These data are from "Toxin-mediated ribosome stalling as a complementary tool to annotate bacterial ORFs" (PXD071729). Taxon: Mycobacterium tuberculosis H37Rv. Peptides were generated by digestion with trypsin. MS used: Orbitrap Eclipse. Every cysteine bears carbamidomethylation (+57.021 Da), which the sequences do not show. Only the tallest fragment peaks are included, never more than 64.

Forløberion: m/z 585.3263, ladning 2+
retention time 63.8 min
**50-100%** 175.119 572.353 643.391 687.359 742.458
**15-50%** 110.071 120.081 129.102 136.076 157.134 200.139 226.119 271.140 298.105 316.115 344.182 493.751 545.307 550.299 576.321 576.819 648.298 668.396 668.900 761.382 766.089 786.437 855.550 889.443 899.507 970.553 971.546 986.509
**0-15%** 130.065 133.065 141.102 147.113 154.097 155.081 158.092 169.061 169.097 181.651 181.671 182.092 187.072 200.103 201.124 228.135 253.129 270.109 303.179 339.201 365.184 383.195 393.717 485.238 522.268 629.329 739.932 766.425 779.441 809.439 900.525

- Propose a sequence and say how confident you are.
  QAALVHFVER
Estimated confidence: 99%

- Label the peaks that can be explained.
  - y1, 175.119
- y4, 550.299
- y5, 687.359
- y5++, 344.182
- y6++, 393.717
- y7, 899.507
- y8, 970.553
- b2, 200.103
- b3, 271.140
- y1-NH3, 158.092
- b2-H2O, 182.092
- b3-H2O, 253.129
- p-H2O++, 576.321
- p-NH3++, 576.819
- imm. H, 110.071
- imm. F, 120.081
Likely co-fragmented peptide: EGEIVAGVIQR (2+), giving b2 187.072, y2 303.179, b3 316.115, y5 572.353, y6 643.391, y7 742.458